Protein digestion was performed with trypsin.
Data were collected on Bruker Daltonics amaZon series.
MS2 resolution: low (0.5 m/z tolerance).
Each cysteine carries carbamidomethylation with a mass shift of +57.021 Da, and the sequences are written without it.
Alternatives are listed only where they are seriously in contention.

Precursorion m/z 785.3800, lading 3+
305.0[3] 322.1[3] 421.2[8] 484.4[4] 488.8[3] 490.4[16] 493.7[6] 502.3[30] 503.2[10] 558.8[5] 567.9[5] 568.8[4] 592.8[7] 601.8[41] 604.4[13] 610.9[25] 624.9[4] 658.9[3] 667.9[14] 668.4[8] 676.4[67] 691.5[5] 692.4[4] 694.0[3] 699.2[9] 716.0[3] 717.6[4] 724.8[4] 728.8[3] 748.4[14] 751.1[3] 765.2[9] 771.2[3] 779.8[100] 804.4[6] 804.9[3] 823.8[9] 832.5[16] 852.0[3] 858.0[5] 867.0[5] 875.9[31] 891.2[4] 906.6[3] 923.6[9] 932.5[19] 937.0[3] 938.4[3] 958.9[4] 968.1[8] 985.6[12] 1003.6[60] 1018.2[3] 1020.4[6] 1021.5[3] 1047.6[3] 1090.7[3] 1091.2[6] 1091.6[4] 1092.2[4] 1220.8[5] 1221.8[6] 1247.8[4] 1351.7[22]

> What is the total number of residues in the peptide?
22 amino acid residues.

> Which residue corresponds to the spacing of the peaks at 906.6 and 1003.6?
Observed 97.0, residue mass 97.1, matched to proline (P).

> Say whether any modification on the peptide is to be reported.
None.

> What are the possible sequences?
  FLCPCAGTISLMPGTGSNPAFR [99%]

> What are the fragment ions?
| m/z | ion |
|---|---|
| 490.4 | y4 |
| 604.4 | y5 +N |
| 691.5 | y6 +S |
| 748.4 | y7 +G |
| 906.6 | y9 +GT |
| 1003.6 | y10 +P |
| 502.3 | y10^2 |
| 567.9 | y11^2 +M |
| 1247.8 | y12 +L |
| 667.9 | y13^2 +S |
| 1047.6 | y20^2 |
| 421.2 | b3 +FLC |
| 1020.4 | b9 |
| 610.9 | b11^2 +SL |
| 1351.7 | b12 +M |
| 676.4 | b12^2 |
| 875.9 | b17^2 |
| 1090.7 | b21^2 |
| 985.6 | y10-18 |
| 601.8 | b11-18^2 |
| 867.0 | b17-18^2 |
| 832.5 | b16^2 or y8-17 |
| 779.8 | parent-18^3 |
| 1021.5 | b9 M+1 |

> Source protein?
Formate--tetrahydrofolate ligase (fhs, A0A5K8A1M9, Desulfosarcina ovata), residues 551 to 572 (other genes whose proteins hold it: 1).

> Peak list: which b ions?
b3, b9, b11, b12, b17 and b21.

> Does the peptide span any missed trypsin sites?
Zero.